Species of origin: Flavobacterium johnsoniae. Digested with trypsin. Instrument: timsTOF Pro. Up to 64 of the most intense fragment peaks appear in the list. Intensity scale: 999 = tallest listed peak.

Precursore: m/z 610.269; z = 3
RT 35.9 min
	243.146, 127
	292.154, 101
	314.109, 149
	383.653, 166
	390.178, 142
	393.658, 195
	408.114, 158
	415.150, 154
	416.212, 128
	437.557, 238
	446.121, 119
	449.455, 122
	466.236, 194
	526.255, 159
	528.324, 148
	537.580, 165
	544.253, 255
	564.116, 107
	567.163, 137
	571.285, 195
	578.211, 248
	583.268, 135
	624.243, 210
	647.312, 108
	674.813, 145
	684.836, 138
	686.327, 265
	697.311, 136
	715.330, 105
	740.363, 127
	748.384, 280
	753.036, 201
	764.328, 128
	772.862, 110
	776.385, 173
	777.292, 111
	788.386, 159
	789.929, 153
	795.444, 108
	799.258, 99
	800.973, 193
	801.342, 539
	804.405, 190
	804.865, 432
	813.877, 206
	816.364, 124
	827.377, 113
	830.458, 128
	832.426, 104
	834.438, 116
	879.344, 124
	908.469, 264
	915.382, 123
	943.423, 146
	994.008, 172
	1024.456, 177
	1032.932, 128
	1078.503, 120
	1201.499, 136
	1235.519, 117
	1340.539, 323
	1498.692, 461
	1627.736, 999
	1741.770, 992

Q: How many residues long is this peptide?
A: Number of residues: 14.

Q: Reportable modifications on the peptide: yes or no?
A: Negative.

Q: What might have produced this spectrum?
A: {"SDEEYKYIDDYFNK": "99%"}

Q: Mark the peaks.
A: 243.146 -> y2-H2O; 571.285 -> y4; 684.836 -> y10^2; 686.327 -> y5; 740.363 -> y11-H2O^2; 801.342 -> y6; 804.865 -> y12-H2O^2; 813.877 -> y12^2; 915.382 -> b7; 1741.770 -> y13

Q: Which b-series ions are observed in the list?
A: b7.

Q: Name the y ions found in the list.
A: y4, y5, y6, y10, y12 and y13.

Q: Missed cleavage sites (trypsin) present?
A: Missed cleavage count: 1; located after K6.

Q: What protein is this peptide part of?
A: Uncharacterized protein (BKM63_17995, A0A1J7BPX6), residues 197 to 210; the same sequence is also encoded elsewhere (other genes: 1).